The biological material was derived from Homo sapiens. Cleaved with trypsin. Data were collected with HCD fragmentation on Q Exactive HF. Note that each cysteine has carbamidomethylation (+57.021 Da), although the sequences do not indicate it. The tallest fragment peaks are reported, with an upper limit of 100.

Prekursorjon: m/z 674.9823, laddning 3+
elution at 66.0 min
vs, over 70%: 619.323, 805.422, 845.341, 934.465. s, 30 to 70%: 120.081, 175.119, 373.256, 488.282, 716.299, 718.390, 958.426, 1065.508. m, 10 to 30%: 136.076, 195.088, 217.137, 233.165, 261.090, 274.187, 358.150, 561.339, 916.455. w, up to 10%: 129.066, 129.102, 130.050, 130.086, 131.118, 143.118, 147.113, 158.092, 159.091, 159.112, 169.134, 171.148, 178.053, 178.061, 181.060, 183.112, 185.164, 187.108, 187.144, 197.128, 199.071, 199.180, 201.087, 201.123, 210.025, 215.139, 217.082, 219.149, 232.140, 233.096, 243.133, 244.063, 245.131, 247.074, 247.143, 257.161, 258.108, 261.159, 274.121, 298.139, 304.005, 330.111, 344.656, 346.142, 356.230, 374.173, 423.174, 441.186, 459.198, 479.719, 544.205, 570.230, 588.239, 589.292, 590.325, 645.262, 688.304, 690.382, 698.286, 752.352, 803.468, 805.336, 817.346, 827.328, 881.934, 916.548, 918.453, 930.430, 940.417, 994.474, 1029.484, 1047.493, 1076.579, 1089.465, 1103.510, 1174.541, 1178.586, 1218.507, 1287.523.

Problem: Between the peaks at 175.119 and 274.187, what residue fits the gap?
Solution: Taking the difference yields 99.068, in agreement with valine (V), residue mass 99.068.

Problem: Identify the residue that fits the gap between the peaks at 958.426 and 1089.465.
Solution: The spacing of 131.039 matches methionine (M), whose residue mass is 131.040.

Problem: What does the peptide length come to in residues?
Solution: A total of 18 residues.

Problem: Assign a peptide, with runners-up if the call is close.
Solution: GHYTEGAELMESVMDVVR 99%

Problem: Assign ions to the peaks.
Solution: 175.119 [y1]; 274.187 [y2]; 373.256 [y3]; 488.282 [y4]; 619.323 [y5]; 718.390 [y6]; 805.422 [y7]; 934.465 [y8]; 1065.508 [y9]; 1178.586 [y10]; 195.088 [b2]; 358.150 [b3]; 459.198 [b4]; 588.239 [b5]; 645.262 [b6]; 716.299 [b7]; 845.341 [b8]; 423.174 [b8^2+]; 958.426 [b9]; 479.719 [b9^2+]; 1089.465 [b10]; 1218.507 [b11]; 158.092 [y1-17]; 257.161 [y2-17]; 356.230 [y3-17]; 916.455 [y8-18]; 1047.493 [y9-18]; 441.186 [b4-18]; 570.230 [b5-18]; 698.286 [b7-18]; 827.328 [b8-18]; 940.417 [b9-18]; 1287.523 [b12-18]; 688.304 [a7]; 817.346 [a8]; 930.430 [a9]; 129.066 [int(GA)]; 159.112 [int(SV-28)]; 187.108 [int(SV)]; 199.071 [int(ES-18)]; 201.087 [int(AE)]; 215.139 [int(EL-28)]; 217.082 [int(ES)]; 217.137 [int(LM-28)]; 233.096 [int(ME-28)]; 243.133 [int(EL)]; 245.131 [int(LM)]; 247.074 [int(MD)]; 258.108 [int(EGA)]; 261.090 [int(ME)]; 346.142 [int(VMD)]; 374.173 [int(ELM)]; 136.076 [Y immonium]

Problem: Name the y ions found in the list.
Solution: y1, y2, y3, y4, y5, y6, y7, y8, y9 and y10.

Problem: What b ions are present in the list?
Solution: b2, b3, b4, b5, b6, b7, b8, b9, b10 and b11.